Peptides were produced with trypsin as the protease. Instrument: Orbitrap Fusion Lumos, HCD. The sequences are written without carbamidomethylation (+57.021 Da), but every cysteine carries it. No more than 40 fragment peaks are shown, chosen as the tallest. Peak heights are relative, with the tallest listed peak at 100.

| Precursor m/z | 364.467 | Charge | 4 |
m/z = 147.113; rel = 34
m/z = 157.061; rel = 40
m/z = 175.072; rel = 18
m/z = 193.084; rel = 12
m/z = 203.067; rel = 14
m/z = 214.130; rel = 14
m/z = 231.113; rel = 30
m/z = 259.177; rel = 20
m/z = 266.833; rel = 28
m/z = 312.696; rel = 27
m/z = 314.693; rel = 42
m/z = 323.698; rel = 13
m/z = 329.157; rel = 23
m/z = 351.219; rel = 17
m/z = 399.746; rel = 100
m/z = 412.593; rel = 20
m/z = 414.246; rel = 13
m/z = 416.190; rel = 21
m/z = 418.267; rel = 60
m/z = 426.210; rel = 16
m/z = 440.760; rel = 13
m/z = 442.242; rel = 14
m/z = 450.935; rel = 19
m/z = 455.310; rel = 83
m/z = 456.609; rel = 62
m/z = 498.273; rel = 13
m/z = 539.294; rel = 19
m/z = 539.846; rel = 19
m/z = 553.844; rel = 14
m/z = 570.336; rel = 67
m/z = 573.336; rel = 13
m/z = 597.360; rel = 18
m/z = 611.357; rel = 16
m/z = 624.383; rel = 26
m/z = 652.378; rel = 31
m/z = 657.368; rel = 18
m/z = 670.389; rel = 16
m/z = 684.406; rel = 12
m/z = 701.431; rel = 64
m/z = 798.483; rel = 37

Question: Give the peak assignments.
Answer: [(147.113, "y1 +K"), (701.431, "y6"), (351.219, "y6^2"), (798.483, "y7 +P"), (399.746, "y7^2"), (266.833, "y7^3"), (418.267, "y11^3"), (684.406, "y12^2 +D"), (456.609, "y12^3"), (203.067, "b2 +SD"), (416.190, "b4 +GR"), (657.368, "b6 +LK"), (175.072, "a2"), (214.130, "int. GR"), (329.157, "int. DGR"), (426.210, "int. PGDR"), (442.242, "int. DGRL"), (455.310, "int. GRLK"), (539.294, "int. PGDRL"), (652.378, "int. PGDRLI")]

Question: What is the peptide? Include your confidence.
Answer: SDGRLKPGDRLIK (prob. 99%)

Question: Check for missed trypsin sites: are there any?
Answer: The chain stayed uncut after R4 and R10, which makes 2.

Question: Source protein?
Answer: Tyrosine-protein phosphatase non-receptor type 13 (PTPN13, Q12923, Homo sapiens), residues 1824 to 1836.

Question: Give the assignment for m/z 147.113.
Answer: The peak at m/z 147.113 is y1: the last residue (K), charge 1+.

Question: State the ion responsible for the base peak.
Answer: What appears at m/z 399.746 is y7^2, namely the last 7 residues (PGDRLIK), charge 2+.